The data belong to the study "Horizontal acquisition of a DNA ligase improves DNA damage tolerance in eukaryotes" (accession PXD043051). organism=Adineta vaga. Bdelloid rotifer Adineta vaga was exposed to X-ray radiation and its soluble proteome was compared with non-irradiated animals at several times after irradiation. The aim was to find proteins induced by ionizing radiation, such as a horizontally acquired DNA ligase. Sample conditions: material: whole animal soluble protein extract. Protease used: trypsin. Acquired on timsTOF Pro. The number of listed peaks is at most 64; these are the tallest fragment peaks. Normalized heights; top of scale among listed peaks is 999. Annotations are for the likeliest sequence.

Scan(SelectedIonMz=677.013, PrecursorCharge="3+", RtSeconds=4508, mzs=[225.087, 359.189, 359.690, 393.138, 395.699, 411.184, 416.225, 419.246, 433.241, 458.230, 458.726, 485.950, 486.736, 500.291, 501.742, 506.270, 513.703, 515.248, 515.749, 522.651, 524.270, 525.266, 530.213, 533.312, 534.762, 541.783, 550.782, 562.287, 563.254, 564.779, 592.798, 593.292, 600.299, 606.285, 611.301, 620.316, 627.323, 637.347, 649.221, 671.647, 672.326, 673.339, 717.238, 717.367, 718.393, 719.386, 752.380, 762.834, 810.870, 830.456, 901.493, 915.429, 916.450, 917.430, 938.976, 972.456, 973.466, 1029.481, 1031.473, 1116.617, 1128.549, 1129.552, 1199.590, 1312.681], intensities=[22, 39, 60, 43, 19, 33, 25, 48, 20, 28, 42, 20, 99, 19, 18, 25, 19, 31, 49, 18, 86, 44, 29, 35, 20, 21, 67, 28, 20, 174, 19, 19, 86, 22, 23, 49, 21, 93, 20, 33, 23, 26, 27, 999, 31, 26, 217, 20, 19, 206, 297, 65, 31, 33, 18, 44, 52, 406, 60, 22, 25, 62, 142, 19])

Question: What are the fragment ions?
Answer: y6++ at 359.189, internal-DYGG at 393.138, b3 at 411.184, y3 at 419.246, b7++ at 458.230, b8++ at 486.736, internal-C(cam)ILI at 500.291, y4 at 506.270, b9++ at 515.248, b4 at 524.270, b10++ at 564.779, b11++ at 600.299, y5 at 620.316, b5 at 637.347, y6 at 717.367, b6 at 752.380, y7 at 830.456, y8 at 901.493, b7 at 915.429, b8 at 972.456, b8 isotope at 973.466, b9 at 1029.481, b10 at 1128.549, b11 at 1199.590, b12 at 1312.681

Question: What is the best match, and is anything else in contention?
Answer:
1) HC(cam)ILIDYGGVAIPNSPFR, almost certain, 99%

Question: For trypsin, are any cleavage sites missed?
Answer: None.

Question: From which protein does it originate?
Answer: Calponin-homology (CH) domain-containing protein (XAT740_LOCUS12059, A0A814EYK4, Adineta ricciae), residues 761 to 778 (other genes whose proteins hold it: 4).